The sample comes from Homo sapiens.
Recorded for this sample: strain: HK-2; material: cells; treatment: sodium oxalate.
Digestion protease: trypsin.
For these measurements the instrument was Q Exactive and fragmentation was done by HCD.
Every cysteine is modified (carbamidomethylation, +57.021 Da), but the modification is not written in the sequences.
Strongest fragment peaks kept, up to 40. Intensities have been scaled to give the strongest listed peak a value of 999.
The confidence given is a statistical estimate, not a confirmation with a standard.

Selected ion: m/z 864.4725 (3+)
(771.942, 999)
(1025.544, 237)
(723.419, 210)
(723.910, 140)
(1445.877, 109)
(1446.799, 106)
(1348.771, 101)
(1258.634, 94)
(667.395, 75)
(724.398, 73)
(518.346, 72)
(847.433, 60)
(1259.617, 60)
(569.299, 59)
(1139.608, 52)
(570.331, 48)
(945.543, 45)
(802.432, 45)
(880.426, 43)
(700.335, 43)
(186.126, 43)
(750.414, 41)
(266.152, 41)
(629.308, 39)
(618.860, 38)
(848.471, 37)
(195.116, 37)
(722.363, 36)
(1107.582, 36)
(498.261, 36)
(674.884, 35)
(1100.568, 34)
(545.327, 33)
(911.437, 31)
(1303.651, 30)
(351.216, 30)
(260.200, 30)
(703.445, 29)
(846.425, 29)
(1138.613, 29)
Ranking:
1. GALHPGCFAPLHPPPPPPPPPAELK - high, 90%
Cleavages seen: 6 of 24 | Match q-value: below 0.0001 | From protein: CCAAT/enhancer-binding protein beta (CEBPB, P17676) | Position in protein: 150-174 | Protein's organism: Homo sapiens | Measured neutral mass: 2590.396 Da
Labelled peaks: 260.200: y(2); 570.331: y(11)(2+); 618.860: y(12)(2+); 667.395: y(13)(2+); 911.437: b(9); 945.543: y(9); 1258.634: b(12)